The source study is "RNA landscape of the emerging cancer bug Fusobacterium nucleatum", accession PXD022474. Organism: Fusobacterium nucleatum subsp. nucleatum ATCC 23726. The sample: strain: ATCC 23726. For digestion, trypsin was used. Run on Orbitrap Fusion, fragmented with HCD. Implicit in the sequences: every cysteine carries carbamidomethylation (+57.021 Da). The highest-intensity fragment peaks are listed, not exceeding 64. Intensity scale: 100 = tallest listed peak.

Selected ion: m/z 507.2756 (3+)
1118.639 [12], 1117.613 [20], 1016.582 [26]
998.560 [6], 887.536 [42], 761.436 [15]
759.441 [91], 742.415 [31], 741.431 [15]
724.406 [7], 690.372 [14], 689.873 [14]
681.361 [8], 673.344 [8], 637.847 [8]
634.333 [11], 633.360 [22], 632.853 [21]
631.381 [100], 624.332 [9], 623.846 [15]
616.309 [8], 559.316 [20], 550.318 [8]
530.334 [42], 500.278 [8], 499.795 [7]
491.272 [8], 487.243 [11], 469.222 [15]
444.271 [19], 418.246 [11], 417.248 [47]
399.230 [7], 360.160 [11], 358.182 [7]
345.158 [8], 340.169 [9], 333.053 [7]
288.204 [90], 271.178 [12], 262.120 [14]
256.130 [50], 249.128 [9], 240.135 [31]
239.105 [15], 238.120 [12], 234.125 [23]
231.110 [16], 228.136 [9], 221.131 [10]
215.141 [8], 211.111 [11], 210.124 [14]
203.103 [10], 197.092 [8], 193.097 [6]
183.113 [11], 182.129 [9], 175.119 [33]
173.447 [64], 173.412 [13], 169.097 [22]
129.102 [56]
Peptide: [+42.0106]-VNFTEKQTLEIR, moderate, 80%
Explained peaks: 631.381 = y5 | 759.441 = y6 | 288.204 = y2 | 256.130 = b2 | 417.248 = y3 | 530.334 = y4 | 887.536 = y7 | 175.119 = y1 | 742.415 = y6-NH3 | 1016.582 = y8 | 234.125 = internal NF-CO | 633.360 = y10^2 iso1 | 632.853 = y10^2 | 559.316 = y9^2 | 444.271 = y7^2 | 239.105 = b2-NH3 | 741.431 = y6-H2O | 623.846 = y10-H2O^2 | 690.372 = y11^2 iso1 | 689.873 = y11^2 | 262.120 = internal NF | 238.120 = b2-H2O | 271.178 = y2-NH3 | 487.243 = b8-NH3^2 | 624.332 = y10-NH3^2 | 228.136 = a2 | 500.278 = y8-NH3^2 | 550.318 = y9-H2O^2 | 215.141 = internal TL | 681.361 = y11-NH3^2 | 998.560 = y8-H2O